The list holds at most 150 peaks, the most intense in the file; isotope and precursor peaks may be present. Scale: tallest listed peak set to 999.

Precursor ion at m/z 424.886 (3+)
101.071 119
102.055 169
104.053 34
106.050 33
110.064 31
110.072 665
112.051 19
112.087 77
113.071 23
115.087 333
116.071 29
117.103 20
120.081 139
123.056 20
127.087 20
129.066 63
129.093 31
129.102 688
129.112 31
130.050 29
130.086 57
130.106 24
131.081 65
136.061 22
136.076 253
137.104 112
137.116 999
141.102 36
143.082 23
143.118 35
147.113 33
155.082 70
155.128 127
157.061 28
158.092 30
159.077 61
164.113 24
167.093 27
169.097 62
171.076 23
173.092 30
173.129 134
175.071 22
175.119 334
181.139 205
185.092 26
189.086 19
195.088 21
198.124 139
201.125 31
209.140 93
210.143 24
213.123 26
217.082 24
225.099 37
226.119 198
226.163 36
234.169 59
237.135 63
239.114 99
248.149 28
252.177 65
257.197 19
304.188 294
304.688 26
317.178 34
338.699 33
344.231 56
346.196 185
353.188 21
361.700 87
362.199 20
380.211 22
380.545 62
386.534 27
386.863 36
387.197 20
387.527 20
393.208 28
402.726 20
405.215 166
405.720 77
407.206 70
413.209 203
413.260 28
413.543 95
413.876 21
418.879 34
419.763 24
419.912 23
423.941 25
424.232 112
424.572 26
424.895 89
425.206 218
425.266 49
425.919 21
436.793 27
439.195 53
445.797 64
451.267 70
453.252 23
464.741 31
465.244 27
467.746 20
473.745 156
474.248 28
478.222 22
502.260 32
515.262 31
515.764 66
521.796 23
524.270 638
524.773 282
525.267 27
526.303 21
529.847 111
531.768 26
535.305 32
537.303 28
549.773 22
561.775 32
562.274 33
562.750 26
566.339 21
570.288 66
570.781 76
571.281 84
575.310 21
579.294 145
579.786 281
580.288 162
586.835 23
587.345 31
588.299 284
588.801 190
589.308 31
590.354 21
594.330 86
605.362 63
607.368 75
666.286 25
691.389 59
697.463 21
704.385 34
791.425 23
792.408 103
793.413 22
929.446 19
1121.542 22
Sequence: PQTHSN(deam)RIYR
Reliability: 99%
PTMs: deamidation on N6
Theoretical neutral mass: 1271.6371 Da
Bonds covered: 8 of 9
Species: Homo sapiens
Observed mass: 1271.636 Da
Stretches of unproven order: I8-Y9
Ion assignments: 101.071: immonium Q; 110.072: immonium H; 112.087: immonium R-NH3; 129.112: immonium R; 136.076: immonium Y; 158.092: y1-NH3; 175.119: y1; 198.124: a2; 226.119: b2; 304.188: y4^2+; 304.688: y4^2+ 13C; 353.188: y5-NH3^2+; 361.700: y5^2+; 362.199: y5^2+ 13C; 405.215: y6^2+; 405.720: y6^2+ 13C; 418.879: p-H2O^3+; 451.267: y3; 464.741: y7-H2O^2+; 465.244: y7-H2O^2+ 13C; 473.745: y7^2+; 474.248: y7^2+ 13C; 515.262: y8-H2O^2+; 524.270: y8^2+; 524.773: y8^2+ 13C; 549.773: b9^2+; 579.294: y9-H2O^2+; 579.786: y9-NH3^2+; 580.288: y9-NH3^2+ 13C; 588.299: y9^2+; 588.801: y9^2+ 13C; 589.308: y9^2+ 13C2; 607.368: y4; 666.286: b6; 792.408: y6-NH3; 793.413: y6-NH3 13C

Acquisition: Taxon: Homo sapiens. Experimental condition: material: cell lysate; method: SILAC, Q Exactive; silac pair: MCF-10A vs MCF-7. For these spectra the fragmentation method was HCD.